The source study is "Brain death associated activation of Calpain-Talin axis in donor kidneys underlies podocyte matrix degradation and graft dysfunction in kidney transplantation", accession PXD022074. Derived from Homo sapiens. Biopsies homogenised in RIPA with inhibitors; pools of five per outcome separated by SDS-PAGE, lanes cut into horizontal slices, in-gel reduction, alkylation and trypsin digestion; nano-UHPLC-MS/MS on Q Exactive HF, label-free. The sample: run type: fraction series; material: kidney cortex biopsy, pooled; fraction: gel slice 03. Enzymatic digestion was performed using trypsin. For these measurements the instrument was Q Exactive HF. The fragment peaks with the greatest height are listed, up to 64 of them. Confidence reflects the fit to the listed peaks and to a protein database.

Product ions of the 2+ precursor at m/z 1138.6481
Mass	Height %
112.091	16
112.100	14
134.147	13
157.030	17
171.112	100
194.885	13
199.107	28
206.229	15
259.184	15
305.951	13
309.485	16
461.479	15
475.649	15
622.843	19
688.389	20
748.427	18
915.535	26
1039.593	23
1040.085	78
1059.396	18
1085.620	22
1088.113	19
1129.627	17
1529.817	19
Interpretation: TPPPELLQTLTAVGGIGQLTAAK - highly likely
Molecular formula: C102H174N26O32; Calculated mass: 2275.2787 Da; Precursor error: +1.3 ppm; Explained intensity: 48%; Backbone bonds with an ion: 6 of 22; From protein: Huntingtin (HTT, P42858); Neutral mass: 2275.282 Da; Order taken from the database: P3-L7, Q8-T11, A12-V13, G14-I16, G17-K23
Identified fragments:
- 171.112: a(2)
- 199.107: b(2)
- 688.389: y(7)
- 748.427: b(7)
- 915.535: y(10)
- 1039.593: y(21)++
- 1085.620: y(12)
- 1088.113: y(22)++
- 1129.627: precursor-H2O++